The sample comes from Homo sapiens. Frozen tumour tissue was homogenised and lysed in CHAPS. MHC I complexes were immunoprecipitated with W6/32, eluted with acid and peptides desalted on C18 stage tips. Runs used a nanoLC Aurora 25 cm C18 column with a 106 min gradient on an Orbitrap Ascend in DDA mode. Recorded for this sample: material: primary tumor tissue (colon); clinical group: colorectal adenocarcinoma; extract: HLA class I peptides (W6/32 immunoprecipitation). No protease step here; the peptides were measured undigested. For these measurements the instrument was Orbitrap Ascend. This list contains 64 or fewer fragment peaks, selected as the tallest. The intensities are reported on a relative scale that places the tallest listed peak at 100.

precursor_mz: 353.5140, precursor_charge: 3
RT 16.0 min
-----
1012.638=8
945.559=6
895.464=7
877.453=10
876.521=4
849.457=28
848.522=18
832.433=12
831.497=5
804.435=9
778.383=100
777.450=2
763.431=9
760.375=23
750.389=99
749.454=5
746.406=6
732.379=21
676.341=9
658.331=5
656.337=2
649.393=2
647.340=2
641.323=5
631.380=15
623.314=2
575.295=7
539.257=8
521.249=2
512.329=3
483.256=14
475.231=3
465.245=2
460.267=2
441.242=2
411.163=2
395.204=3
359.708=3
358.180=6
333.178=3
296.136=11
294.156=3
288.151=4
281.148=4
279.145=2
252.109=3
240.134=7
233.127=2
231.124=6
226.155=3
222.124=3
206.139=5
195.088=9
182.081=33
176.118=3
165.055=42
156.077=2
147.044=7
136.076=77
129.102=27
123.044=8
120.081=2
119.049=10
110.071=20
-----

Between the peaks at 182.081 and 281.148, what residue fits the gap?
Gap of 99.067 observed, consistent with residue mass 99.068 for valine (V).

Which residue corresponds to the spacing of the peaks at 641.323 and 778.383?
The distance between the peaks is 137.060, which fits the residue mass of histidine (H), 137.059.

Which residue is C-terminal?
Y = tyrosine.

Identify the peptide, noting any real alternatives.
(-17.03)-QKKDTGHVY
Confidence: 99%

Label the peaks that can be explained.
H immonium = 110.071, Y immonium = 136.076, y1 = 182.081, b2-H2O = 222.124, b4-H2O 2+ = 233.127, b2 = 240.134, y2 = 281.148, GHV internal = 294.156, TGH internal = 296.136, TGHV internal = 395.204, DTGH internal = 411.163, b4-H2O = 465.245, y4 = 475.231, b4 = 483.256, b6-H2O = 623.314, b6 = 641.323, a7 = 750.389, b7-H2O = 760.375, b7 = 778.383, a8 = 849.457, b8 = 877.453

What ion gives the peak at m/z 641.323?
m/z 641.323 corresponds to b6, i.e. the first 6 residues (QKKDTG), charge 1+.

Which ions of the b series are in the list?
b2, b4, b6, b7 and b8.

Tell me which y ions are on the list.
y1, y2 and y4.